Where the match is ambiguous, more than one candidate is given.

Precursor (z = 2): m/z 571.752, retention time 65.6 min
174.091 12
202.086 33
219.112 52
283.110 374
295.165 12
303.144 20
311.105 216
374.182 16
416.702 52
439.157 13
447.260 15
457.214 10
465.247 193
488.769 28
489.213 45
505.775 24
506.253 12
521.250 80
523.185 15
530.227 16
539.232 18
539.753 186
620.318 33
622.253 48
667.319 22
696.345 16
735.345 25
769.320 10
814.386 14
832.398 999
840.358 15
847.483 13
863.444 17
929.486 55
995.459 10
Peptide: M(ox)YPDVFAHF (99%)
Formula: C55H71N11O14S | Theoretical neutral mass: 1141.4903 Da | Protein match: Pyruvate carboxylase, mitochondrial (PC, P11498) | Position in protein: 1012-1020 | Precursor neutral mass: 1141.489 Da
Peaks accounted for:
832.398 y7
283.110 a2
311.105 b2
539.753 parent-CH4SO(2+)
521.250 y4
219.112 int(FA)
416.702 y7(2+)
622.253 b5
489.213 b8(2+)
620.318 y5
735.345 y6
667.319 int(PDVFAH)
303.144 y2
374.182 y3
840.358 b7
523.185 b4
814.386 y7-H2O
995.459 y8
769.320 b6

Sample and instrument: This one is from Homo sapiens. The study implements ion mobility timsTOF mass spectrometry for immunopeptidomics of HLA-presented peptides and compares it with orbitrap-based immunopeptidomics on benign and malignant primary samples of solid tissue and hematological origin. Benign tissue immunopeptidomes were used to build reference databases and to identify tumor antigens. Sample conditions: extract: HLA ligand immunoaffinity purification; method: Orbitrap Fusion Lumos DDA. Peptides analyzed as is, no protease digest. For these spectra the fragmentation method was CID.